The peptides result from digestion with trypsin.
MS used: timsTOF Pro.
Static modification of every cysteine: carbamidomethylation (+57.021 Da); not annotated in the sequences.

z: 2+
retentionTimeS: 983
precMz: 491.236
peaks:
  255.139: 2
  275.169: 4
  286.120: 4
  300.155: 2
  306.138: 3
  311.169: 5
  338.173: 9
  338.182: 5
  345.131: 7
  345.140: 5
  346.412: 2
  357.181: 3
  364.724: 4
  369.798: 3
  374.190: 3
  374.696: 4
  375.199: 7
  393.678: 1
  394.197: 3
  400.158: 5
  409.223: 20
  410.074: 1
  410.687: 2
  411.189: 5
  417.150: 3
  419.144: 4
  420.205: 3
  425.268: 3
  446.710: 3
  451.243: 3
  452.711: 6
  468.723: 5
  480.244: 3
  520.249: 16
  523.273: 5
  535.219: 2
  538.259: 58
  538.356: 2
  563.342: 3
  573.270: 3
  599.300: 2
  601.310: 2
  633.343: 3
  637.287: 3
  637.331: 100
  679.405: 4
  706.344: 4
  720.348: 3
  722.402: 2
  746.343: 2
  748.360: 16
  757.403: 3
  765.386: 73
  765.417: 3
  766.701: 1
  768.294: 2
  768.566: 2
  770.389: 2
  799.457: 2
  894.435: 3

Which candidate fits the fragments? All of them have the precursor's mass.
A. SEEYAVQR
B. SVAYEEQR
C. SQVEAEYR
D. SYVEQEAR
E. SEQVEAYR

E. Per candidate, the matched b and y ions number 2 for A, 1 for B, 3 for C, 2 for D and 7 for E.

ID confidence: 0.99
Peaks accounted for: 300.155 (internal VEA); 338.182 (y2); 345.140 (b3); 374.190 (y6-H2O++); 409.223 (y3); 520.249 (y4-H2O); 538.259 (y4); 637.331 (y5); 748.360 (y6-NH3); 765.386 (y6); 894.435 (y7)